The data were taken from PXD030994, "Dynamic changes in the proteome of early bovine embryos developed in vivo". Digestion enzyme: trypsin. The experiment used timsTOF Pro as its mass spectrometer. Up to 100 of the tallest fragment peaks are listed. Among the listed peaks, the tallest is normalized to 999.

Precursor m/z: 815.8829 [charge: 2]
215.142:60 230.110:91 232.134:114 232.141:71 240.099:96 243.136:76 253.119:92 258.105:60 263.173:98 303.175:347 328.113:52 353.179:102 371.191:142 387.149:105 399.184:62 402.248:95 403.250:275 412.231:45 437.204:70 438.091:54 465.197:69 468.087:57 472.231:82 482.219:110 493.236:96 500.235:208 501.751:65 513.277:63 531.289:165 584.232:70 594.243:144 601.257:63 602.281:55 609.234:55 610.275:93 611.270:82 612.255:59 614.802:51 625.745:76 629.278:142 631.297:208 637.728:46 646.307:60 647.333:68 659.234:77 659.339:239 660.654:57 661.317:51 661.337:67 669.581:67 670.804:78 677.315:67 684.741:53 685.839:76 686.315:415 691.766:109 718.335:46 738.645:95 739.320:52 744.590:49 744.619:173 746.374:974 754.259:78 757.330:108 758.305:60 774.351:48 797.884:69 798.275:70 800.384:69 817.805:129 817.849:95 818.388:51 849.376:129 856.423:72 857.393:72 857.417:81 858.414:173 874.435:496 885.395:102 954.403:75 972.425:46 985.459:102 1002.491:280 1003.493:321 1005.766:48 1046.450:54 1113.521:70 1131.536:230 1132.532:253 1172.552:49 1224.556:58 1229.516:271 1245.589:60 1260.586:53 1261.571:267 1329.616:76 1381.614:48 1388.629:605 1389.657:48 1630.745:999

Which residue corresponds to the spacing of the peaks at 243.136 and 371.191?
Here the gap is 128.055, a match for glutamine (Q) with its residue mass of 128.059.

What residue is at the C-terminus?
R (arginine).

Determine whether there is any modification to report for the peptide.
No, nothing to report.

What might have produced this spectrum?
{"ELQEEQQSQEVAGR": "near certain, 99%"}

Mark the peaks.
746.374 y7, 1388.629 y12, 874.435 y8, 686.315 y12-NH3(2+), 303.175 y3, 1003.493 y9 isotope, 1002.491 y9, 1229.516 b10, 1132.532 y10 isotope, 659.339 y6, 1131.536 y10, 500.235 b4, 531.289 y5, 629.278 b5, 371.191 b3, 482.219 b4-H2O, 757.330 b6, 387.149 internal-QEE, 885.395 b7, 985.459 y9-NH3, 353.179 b3-H2O, 493.236 y9-NH3(2+), 402.248 y4, 611.270 b5-H2O, 857.417 y8-NH3, 243.136 b2, 954.403 b8-H2O, 857.393 a7, 856.423 y8-H2O, 232.141 y2, 1113.521 y10-H2O, 501.751 y9(2+), 513.277 y5-H2O, 215.142 a2, 612.255 b5-NH3, 1260.586 y11, 739.320 b6-H2O, 1381.614 b12-H2O, 972.425 b8